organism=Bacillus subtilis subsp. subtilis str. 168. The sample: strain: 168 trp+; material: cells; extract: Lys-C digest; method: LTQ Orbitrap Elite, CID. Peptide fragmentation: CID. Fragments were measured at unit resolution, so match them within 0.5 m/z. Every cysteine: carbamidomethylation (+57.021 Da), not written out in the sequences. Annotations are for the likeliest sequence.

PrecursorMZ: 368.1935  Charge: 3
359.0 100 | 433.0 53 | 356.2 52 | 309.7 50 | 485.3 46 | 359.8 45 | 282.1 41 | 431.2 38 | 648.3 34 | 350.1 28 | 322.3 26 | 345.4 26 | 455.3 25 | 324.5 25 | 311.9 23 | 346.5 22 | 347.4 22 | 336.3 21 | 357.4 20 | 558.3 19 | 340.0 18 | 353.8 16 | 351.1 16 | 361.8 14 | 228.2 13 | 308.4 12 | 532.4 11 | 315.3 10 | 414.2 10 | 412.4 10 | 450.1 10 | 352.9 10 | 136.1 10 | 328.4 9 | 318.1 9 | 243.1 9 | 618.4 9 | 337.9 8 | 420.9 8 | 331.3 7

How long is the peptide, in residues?
Residue count: 10.

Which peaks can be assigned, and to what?
m/z 243.1: y2
m/z 356.2: y3
m/z 455.3: y4
m/z 618.4: y5
m/z 309.7: y5++
m/z 345.4: y6++
m/z 414.2: b4
m/z 485.3: b5
m/z 648.3: b6
m/z 315.3: a3
m/z 136.1: immonium Y

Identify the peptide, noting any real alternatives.
1. RGEAAYVISH (prob. 98%)

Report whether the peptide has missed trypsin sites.
1: after R1.

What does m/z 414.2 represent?
Ion: b4. m/z: 414.2. Corresponds to the first 4 residues (RGEA), charge 1+.

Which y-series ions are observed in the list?
y2, y3, y4, y5 and y6.